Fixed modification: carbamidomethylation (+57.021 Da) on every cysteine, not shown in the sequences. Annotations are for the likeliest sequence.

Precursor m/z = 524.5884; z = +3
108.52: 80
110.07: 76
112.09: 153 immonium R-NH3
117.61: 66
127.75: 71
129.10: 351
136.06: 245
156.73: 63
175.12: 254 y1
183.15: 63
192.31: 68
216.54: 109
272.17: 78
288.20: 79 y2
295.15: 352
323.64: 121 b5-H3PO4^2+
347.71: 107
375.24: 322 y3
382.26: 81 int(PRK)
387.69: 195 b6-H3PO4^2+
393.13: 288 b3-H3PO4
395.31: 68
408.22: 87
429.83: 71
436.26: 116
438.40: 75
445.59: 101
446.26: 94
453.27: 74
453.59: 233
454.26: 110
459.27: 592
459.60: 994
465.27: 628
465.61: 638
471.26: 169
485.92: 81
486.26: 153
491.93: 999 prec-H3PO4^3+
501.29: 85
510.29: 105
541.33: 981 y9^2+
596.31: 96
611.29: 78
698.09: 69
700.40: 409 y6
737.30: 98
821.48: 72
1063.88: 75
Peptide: S(ph)RS(ph)PRKPIDSLR
Assignment confidence: firm, 99%
Modified residues: phosphorylation on S1 and phosphorylation on S3 | Protein's organism: Homo sapiens | Observed mass: 1570.743 Da

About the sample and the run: The specimen is from Homo sapiens. Sample details: material: cultured cells (cell line). Data were collected on Q Exactive HF.